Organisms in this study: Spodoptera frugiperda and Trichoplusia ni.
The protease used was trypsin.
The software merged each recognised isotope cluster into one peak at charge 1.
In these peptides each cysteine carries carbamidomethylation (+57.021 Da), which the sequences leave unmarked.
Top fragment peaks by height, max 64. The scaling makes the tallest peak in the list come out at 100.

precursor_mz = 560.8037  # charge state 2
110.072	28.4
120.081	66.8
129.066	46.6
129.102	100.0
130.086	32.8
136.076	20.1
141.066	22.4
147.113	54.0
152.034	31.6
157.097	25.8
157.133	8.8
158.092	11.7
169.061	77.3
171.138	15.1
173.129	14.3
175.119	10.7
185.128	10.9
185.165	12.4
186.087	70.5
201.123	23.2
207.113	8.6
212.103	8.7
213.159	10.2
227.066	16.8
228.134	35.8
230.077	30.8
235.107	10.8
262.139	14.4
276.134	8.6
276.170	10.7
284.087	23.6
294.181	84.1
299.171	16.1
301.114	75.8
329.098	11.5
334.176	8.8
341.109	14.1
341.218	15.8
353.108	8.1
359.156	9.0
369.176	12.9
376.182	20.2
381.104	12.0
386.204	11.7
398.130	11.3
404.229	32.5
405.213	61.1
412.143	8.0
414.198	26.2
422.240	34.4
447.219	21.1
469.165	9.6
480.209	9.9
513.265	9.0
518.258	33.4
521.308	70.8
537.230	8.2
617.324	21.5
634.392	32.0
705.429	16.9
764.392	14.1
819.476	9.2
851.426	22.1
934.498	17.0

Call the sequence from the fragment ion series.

Precursor at m/z 560.8037 and 2+, hence neutral mass 1119.593 Da.

The y ladder begins at 19.018 (water plus a proton) and is read from the C-terminus:
y1 147.113: +128.095 = K
y2 262.139: +115.026 = D
y3 376.182: +114.043 = N
y4 447.219: +71.037 = A
y5 518.258: +71.039 = A
y6 617.324: +99.066 = V
y7 764.392: +147.068 = F
y8 851.426: +87.034 = S
From the last y ion to the intact peptide (MH+): 269.17 = a gap consistent with L/I + R

That gives (269.17 Da)SFVAANDK; these steps do not settle the rest.

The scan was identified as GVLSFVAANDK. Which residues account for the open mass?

Gap 269.17 -> GVL (269.174)
The whole peptide comes to 1119.592 Da, against 1119.593 measured.

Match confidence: 99%
Ion assignments: 147.113 y1; 262.139 y2; 376.182 y3; 447.219 y4; 518.258 y5; 617.324 y6; 764.392 y7; 851.426 y8; 157.097 b2; 130.086 y1-NH3; 359.156 y3-NH3; 129.102 a2; 301.114 int(AND); 334.176 int(SFV); 405.213 int(SFVA); 120.081 Imm-F